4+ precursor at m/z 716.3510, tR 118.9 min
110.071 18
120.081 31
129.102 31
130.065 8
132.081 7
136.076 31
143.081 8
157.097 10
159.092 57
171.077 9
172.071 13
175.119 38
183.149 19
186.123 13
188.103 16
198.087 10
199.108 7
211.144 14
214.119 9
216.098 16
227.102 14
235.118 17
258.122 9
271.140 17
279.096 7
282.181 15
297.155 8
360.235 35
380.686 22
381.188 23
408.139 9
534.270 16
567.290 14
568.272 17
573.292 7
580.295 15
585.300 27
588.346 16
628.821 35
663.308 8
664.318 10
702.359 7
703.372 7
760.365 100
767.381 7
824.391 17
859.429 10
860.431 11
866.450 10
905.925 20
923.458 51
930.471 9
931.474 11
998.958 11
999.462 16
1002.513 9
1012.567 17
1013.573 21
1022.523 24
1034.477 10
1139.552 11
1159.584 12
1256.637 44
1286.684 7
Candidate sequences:
1. NTVGNVPLAWYDEFPHVGYDLDGKR, probability 99%
Monoisotopic mass: 2861.3773 Da; Share of listed intensity explained: 71%; Backbone bonds with an ion: 16 of 24; From protein: Ribosome biogenesis protein BOP1 (Bop1, P97452); Residues: 120-144; Precursor neutral mass: 2861.375 Da; Residues the ladder does not order: N1-T2, V3-V6, P7-L8, D12-E13, G18-Y19, G23-K24
Identified fragments:
110.071 18 imm. H
120.081 31 imm. F
129.102 31 VG-28 internal
130.065 8 ?
132.081 7 ?
136.076 31 imm. Y
143.081 8 ?
157.097 10 VG internal
159.092 57 y4^3
171.077 9 ?
172.071 13 GN internal
175.119 38 y1
183.149 19 PL-28 internal
186.123 13 GK internal
188.103 16 a2
198.087 10 b2-18
199.108 7 ?
211.144 14 PL internal
214.119 9 NV internal
216.098 16 b2
227.102 14 ?
235.118 17 PH internal
258.122 9 AW internal
271.140 17 VGN internal
279.096 7 YD internal
282.181 15 PLA internal
297.155 8 b3-18
360.235 35 y3
380.686 22 ?
381.188 23 ?
408.139 9 YDE internal
534.270 16 LAWY internal
567.290 14 b6-18
568.272 17 b6-17
573.292 7 ?
580.295 15 y10^2
585.300 27 b6
588.346 16 y5
628.821 35 y11^2
663.308 8 ?
664.318 10 ?
702.359 7 y12^2
703.372 7 y6
760.365 100 ?
767.381 7 ?
824.391 17 y14^2
859.429 10 ?
860.431 11 ?
866.450 10 ?
905.925 20 y15^2
923.458 51 y8
930.471 9 ?
931.474 11 ?
998.958 11 y16^2
999.462 16 y16^2 iso1
1002.513 9 ?
1012.567 17 ?
1013.573 21 ?
1022.523 24 y9
1034.477 10 y17^2
1139.552 11 y19^2
1159.584 12 y10
1256.637 44 y11
1286.684 7 ?

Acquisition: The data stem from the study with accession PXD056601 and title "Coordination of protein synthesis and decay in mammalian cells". Organism of origin: Mus musculus. Peptides were produced with trypsin as the protease. Peptides were fragmented with HCD and the spectra were recorded on Orbitrap Exploris 480.